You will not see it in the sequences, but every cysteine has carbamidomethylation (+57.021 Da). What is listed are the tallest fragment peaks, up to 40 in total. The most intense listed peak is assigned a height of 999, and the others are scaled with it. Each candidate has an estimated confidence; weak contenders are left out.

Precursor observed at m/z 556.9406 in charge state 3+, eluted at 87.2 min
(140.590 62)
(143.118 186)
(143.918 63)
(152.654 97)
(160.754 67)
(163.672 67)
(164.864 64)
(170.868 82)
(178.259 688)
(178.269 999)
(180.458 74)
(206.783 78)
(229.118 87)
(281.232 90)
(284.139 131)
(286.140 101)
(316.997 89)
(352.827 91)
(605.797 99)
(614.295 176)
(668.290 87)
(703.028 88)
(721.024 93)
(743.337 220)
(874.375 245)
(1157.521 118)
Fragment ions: a2+ (143.118), b3+ (286.140), y4+ (614.295), y5+ (743.337), y6+ (874.375), y8+ (1157.521)
Call: AVDLIPWMEYEFR
Est. probability: 0.90
Molecular formula: C79H113N17O21S
Calculated mass: 1667.8018 Da
Cleavages seen: 5 of 12
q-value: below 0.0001
Observed mass: 1667.800 Da

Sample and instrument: Experimental condition: organism: Papio (baboon). Protease: trypsin. The spectra come from Orbitrap Fusion Lumos, and fragmentation was by HCD.